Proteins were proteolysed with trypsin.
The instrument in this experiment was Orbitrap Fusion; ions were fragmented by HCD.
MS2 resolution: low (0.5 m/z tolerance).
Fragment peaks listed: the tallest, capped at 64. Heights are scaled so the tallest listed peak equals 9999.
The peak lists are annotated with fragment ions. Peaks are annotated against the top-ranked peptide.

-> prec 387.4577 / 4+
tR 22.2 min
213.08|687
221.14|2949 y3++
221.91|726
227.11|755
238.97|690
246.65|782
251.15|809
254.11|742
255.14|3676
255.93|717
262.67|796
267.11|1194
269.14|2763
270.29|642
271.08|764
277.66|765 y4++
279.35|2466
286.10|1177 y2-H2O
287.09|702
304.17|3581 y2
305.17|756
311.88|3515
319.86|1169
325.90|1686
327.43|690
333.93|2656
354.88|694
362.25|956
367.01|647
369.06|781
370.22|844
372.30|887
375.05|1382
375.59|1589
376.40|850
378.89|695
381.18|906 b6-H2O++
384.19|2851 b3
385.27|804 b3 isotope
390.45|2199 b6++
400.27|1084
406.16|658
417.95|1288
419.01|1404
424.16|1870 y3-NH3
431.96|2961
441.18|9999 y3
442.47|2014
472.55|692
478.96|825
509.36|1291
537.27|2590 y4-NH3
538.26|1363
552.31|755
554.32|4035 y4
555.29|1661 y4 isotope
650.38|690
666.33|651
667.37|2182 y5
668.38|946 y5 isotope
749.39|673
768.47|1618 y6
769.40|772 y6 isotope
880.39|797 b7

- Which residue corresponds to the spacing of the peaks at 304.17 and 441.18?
  Observed difference: 137.01. Matching residue: histidine (H). Residue mass: 137.06.

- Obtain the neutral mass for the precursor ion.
  The calculation (m/z − 1.00728) × 4 returns 1545.802 Da.

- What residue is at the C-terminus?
  Arginine (R)

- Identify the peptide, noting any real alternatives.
  INREHETLIHER, firm

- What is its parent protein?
  Trihelix transcription factor GT-2 (GT-2, Q39117), residues 309 to 320; the same sequence is also encoded elsewhere (other genes: 1).

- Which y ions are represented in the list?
  y2, y3, y4, y5 and y6.